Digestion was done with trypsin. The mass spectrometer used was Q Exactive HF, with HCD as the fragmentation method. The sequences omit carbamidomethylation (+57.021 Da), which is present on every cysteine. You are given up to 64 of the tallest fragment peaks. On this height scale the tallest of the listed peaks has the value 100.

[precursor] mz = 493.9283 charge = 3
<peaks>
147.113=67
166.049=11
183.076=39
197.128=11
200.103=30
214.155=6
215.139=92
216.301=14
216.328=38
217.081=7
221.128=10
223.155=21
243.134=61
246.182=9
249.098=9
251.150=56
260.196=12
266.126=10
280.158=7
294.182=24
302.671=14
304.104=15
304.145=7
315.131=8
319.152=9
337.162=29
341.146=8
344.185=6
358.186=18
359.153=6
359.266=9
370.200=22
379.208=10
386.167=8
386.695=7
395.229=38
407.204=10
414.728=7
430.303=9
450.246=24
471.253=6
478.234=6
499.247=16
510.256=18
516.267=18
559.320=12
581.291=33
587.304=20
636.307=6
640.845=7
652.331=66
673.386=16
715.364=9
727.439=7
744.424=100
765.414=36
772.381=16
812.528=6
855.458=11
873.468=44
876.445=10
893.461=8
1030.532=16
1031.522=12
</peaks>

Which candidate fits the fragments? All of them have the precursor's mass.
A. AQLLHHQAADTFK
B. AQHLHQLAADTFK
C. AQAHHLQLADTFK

AQHLHQLAADTFK, option B.

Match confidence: 99%
Annotated peaks: y1 at 147.11, y6 at 652.33, b2-NH3 at 183.08, y3 at 395.23, y7 at 765.41, y5 at 581.29, b2 at 200.10, b3 at 337.16, b4 at 450.25, y2 at 294.18, b5 at 587.30, b6++ at 358.19, y4 at 510.26, internal QHLH at 516.27, y9 at 1030.53, internal QHL at 379.21, y8-NH3 at 876.45, b3-H2O at 319.15, b6 at 715.36, b7++ at 414.73, y11++ at 640.85, internal AADT at 359.15